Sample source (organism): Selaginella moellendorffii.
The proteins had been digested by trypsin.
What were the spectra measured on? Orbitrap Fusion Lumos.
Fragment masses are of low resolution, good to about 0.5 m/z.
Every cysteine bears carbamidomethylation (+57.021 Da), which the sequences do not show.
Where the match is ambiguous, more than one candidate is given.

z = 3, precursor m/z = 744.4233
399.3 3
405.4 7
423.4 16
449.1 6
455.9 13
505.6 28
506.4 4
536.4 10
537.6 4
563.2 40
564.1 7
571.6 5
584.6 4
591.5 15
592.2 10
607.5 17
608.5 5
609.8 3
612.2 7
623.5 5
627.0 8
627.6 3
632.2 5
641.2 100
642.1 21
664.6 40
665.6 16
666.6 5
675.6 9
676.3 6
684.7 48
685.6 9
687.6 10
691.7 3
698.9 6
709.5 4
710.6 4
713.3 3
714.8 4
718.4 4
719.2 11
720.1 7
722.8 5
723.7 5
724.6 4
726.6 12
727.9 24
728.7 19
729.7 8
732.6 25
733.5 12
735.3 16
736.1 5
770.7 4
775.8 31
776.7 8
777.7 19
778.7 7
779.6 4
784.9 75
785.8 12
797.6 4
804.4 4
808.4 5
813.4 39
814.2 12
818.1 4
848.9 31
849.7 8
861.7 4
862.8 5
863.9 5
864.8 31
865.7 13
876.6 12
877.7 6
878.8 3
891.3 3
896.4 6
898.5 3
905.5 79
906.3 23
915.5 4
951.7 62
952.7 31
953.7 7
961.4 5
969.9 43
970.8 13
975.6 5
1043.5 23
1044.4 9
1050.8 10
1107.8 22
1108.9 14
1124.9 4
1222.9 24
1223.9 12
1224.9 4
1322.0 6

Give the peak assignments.
mz,ion
423.4,y3
536.4,y4
607.5,y5
664.6,y6
777.7,y7
864.8,y8
951.7,y9
1050.8,y10
1107.8,y11
1222.9,y12
612.2,y12^2
1322.0,y13
915.5,y18^2
571.6,b5
797.6,b7
455.9,b8^2
505.6,b9^2
1124.9,b10
563.2,b10^2
591.5,b11^2
641.2,b12^2
784.9,b15^2
813.4,b16^2
848.9,b17^2
905.5,b18^2
969.9,b19^2
1043.5,b20^2
675.6,b13-H2O^2
719.2,b14-H2O^2
775.8,b15-H2O^2
684.7,b13^2 or b6
537.6,y4 13C
608.5,y5 13C
665.6,y6 13C
778.7,y7 13C
865.7,y8 13C
952.7,y9 13C
1108.9,y11 13C
1223.9,y12 13C

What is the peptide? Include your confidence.
1) HKHPALLLVDGVSSIGAIEFK [near certain, 99%]